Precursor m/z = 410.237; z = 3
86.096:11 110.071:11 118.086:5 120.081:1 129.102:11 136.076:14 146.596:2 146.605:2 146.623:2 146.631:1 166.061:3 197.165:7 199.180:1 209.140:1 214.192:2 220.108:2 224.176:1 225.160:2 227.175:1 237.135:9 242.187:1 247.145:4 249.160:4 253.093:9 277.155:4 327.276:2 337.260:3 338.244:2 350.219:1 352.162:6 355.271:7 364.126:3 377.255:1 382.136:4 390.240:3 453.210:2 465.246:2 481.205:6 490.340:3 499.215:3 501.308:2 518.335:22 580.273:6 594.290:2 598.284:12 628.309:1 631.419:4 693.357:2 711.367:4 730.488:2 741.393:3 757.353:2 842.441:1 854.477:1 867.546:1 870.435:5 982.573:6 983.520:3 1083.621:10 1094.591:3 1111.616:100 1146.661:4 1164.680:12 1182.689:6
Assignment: KIIYIVHDEV
Confidence: near certain, 99%
Formula: C58H93N13O16; Theoretical neutral mass: 1227.6863 Da; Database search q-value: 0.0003; From protein: Proteasome subunit alpha type-3 (PSMA3, P25788); Order not fixed by the main ion series: K1-I2
Peak assignments: 1111.616 b9; 518.335 b4; 136.076 imm Y; 598.284 y5; 86.096 imm L/I; 110.071 imm H; 1083.621 a9; 253.093 HD internal; 237.135 VH internal; 355.271 b3; 580.273 y5-H2O; 982.573 b8; 352.162 VHD internal; 481.205 y4-H2O; 118.086 y1; 631.419 b5; 382.136 HDE internal; 277.155 IY internal; 249.160 IY-CO internal; 711.367 y6; 1094.591 b9-NH3; 499.215 y4; 490.340 a4; 337.260 b3-H2O; 364.126 HDE-H2O internal; 390.240 IIY internal; 327.276 a3; 730.488 b6; 465.246 IVHD internal; 693.357 y6-H2O; 501.308 b4-NH3; 214.192 a2; 338.244 b3-NH3; 225.160 b2-NH3; 227.175 II internal; 242.187 b2; 209.140 VH-CO internal; 350.219 IVH internal; 867.546 b7; 224.176 b2-H2O; 199.180 II-CO internal

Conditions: Sample species: Homo sapiens. Experimental condition: run type: fraction series; strain: SK-N-MC expressing HLA-A*02:01; material: cells; health: Ewing sarcoma; treatment: untreated; extract: HLA class I peptides (bb7.2 immunoprecipitation); fraction: 10. The peptides were not produced by a protease digestion step. Analysis was carried out on Orbitrap Fusion.